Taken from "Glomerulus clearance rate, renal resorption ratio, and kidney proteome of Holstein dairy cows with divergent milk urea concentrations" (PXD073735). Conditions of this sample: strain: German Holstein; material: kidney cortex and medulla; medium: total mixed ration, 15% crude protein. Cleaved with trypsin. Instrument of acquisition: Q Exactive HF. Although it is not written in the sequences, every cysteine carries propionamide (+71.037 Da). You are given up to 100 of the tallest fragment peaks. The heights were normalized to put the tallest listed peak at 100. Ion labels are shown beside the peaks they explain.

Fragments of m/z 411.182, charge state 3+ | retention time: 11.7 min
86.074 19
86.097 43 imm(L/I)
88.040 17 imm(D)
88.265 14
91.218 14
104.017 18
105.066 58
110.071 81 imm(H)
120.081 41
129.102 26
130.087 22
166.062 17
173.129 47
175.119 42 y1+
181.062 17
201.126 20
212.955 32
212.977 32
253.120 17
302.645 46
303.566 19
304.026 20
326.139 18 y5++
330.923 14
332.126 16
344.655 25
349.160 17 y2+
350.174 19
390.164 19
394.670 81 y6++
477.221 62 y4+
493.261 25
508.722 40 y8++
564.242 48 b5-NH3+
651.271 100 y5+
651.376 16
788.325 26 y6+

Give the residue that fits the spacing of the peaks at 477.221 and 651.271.
It works out to 174.050, which fits cysteine (C) with propionamide (residue mass 174.046).

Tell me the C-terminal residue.
Arginine (R).

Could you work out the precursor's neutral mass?
1230.524 Da, which is the difference m/z − 1.00728 multiplied by 3.

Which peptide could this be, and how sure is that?
1. SQDLHCGACR (confidence 99%)

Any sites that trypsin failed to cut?
Zero missed sites.

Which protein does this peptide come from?
Canopy 2 homolog (Zebrafish) (CNPY2, Q1LZ72), residues 23 to 32.

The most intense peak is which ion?
Identity of m/z 651.271: y5+ - the last 5 residues (CGACR), charge 1+.

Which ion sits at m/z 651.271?
mz=651.271; ion=y5+; description=the last 5 residues (CGACR), charge 1+